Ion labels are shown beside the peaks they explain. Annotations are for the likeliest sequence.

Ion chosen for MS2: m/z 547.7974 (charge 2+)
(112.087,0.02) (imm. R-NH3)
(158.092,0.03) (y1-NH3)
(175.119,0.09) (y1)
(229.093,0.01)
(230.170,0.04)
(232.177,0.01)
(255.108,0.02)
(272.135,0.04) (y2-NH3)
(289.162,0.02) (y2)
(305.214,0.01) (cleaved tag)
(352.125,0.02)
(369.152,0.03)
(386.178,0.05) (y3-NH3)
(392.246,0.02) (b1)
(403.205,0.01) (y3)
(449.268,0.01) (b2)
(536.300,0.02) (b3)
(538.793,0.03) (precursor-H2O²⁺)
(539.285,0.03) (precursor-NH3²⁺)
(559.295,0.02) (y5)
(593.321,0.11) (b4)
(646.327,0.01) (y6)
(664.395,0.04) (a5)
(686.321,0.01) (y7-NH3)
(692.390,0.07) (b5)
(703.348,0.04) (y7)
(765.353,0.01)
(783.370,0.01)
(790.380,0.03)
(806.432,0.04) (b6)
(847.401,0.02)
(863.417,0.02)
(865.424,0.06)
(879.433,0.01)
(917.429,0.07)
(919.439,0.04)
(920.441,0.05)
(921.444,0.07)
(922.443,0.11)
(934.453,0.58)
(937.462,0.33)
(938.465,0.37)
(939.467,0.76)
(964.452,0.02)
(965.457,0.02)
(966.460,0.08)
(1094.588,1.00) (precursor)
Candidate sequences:
  [+304.2071]-SGSGVNNR - probable
Formula: C37[13C]7H76N14[15N]2O16; Calculated mass: 1093.5801 Da; Protein match: Golgi SNAP receptor complex member 1 (Gosr1, O88630); Residues: 151-158; Order not fixed by the main ion series: none

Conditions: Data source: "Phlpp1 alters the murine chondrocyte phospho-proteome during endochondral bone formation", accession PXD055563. The material is from Mus musculus. Sample details: material: chondrocytes; extract: total protein (unenriched); fraction: 05. Digested with trypsin. Instrument = Orbitrap Fusion Lumos.